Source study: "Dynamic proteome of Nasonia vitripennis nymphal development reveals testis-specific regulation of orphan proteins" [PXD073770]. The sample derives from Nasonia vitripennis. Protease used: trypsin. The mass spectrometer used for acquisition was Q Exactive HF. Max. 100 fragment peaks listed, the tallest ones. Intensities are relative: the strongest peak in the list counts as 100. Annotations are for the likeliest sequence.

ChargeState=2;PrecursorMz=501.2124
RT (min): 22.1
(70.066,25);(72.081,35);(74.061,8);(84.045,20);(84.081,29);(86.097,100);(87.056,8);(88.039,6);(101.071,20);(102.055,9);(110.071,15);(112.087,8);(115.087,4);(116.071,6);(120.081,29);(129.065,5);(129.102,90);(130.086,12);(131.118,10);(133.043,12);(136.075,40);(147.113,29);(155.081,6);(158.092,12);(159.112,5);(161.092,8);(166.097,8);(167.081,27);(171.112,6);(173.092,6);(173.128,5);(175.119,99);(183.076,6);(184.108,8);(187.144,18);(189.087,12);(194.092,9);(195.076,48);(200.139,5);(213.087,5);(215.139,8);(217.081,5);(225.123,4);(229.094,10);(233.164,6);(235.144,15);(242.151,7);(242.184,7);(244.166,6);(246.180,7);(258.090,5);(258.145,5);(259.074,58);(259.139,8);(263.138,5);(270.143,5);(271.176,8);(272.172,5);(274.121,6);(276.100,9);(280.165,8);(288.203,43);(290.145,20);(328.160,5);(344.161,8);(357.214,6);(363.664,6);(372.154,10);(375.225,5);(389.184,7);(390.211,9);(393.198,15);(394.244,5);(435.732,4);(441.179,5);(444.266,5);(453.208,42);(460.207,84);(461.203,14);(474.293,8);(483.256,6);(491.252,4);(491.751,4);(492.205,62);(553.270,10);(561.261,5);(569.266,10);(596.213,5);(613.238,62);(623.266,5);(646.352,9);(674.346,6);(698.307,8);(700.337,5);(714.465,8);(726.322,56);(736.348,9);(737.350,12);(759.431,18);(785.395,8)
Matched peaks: 175.12 [y1]; 290.15 [y2]; 453.21 [y3]; 613.24 [y4]; 726.32 [y5]; 363.66 [y5^2]; 276.10 [b2]; 389.18 [b3]; 158.09 [y1-NH3]; 596.21 [y4-NH3]; 258.09 [b2-H2O]; 259.07 [b2-NH3]; 372.15 [b3-NH3]; 101.07 [a1]; 492.21 [precursor-H2O^2]; 84.05 [imm Q-NH3]; 86.10 [imm L/I]; 88.04 [imm D]; 112.09 [imm R-NH3]; 133.04 [imm C(cam)]; 136.08 [imm Y]
Assignment: QM(+15.99)LC(+57.02)YDR (firm)
Modifications: oxidation on M2 and carbamidomethylation on C4; Calculated mass: 1000.4106 Da; Precursor mass error: -0.4 ppm; Intensity explained: 41%; Cleavages seen: 5 of 6; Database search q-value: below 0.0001; Source protein: Mitochondrial-processing peptidase subunit beta (100115333, A0A7M6UG10); Position in protein: 413-419; Taxon: Nasonia vitripennis; Order taken from the database: Q1-M2